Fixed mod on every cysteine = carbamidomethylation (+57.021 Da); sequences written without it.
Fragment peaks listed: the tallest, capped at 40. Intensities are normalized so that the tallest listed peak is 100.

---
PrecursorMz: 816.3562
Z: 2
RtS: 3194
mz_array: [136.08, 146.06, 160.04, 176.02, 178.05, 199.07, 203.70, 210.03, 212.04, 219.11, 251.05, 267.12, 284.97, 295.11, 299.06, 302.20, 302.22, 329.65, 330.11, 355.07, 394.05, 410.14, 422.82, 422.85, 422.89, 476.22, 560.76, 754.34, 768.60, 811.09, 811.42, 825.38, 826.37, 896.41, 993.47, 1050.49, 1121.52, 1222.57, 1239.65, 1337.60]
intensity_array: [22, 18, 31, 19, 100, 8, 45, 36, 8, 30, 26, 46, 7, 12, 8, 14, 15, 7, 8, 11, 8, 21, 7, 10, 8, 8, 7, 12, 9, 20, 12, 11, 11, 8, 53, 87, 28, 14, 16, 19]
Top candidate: YMDTAGPAAEEFSSR
Estimated confidence: 0.99
Formula: C69H102N18O26S
Calculated mass: 1630.6933 Da
Precursor error: +2.8 ppm
Matched intensity: 40%
Backbone bonds with an ion: 8 of 14
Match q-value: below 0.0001
Taxon: Homo sapiens
Measured neutral mass: 1630.698 Da
Residues the ladder does not order: Y1-M2, E10-R15
Peak identities: Imm-Y 136.08 | a2 267.12 | b2 295.11 | b3 410.14 | y6 754.34 | y7 825.38 | y8 896.41 | y9 993.47 | y10 1050.49 | y11 1121.52 | y12 1222.57 | y13 1337.60

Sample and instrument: Species of origin: Homo sapiens. Sample details: strain: NB4; material: cells; extract: neutravidin pulldown of biotinylated proteins; method: BioID, label-free DDA, Q Exactive HF-X. Enzymatic digestion was performed using trypsin. Fragmentation mode: HCD.